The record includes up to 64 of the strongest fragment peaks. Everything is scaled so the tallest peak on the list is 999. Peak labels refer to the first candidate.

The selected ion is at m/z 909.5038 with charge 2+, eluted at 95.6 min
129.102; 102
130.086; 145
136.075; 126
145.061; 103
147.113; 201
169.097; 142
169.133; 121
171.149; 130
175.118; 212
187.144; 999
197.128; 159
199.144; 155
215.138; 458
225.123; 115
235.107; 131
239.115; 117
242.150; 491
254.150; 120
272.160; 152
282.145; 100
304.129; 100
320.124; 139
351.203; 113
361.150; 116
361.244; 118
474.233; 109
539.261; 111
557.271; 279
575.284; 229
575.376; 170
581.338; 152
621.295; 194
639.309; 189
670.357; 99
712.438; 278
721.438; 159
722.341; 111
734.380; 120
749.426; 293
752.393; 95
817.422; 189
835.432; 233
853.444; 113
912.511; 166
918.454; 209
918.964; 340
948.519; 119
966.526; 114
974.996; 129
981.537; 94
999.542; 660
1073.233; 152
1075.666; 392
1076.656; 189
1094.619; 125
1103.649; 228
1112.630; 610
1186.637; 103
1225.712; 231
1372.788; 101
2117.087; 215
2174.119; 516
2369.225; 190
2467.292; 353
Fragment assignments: y(1)-H2O 129.102; y(1)-NH3 130.086; y(1) 147.113; a(2) 187.144; b(2)-H2O 197.128; b(2) 215.138; b(3)-H2O 254.150; b(3) 272.160; y(3) 361.244; b(6)-H2O 575.284; y(5) 575.376; y(6) 712.438; y(8) 912.511; y(9)-H2O 981.537; y(9) 999.542; y(10)-H2O 1094.619; y(10) 1112.630; y(11) 1225.712; y(12) 1372.788
Sequences that fit:
1. TLGSSFILSAEHTLTLK [99%]
Chemical formula: C82H136N20O26; Calculated monoisotopic mass: 1816.9935 Da; Precursor error: -0.2 ppm; Bonds covered: 11 of 16; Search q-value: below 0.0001; Protein match: NAD kinase (nadK, A0A0B6AQI7); Species: Priestia megaterium; Precursor neutral mass: 1816.993 Da; Order not fixed by the main ion series: T1-L2, A10-E11, T13-L14, T15-L16

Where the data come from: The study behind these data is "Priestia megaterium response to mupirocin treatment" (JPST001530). This sample is of Priestia megaterium NBRC 15308 = ATCC 14581 origin. Sample details: strain: NBRC 15308 (ATCC 14581). The digestion used trypsin. Measurements were performed with Q Exactive as the instrument.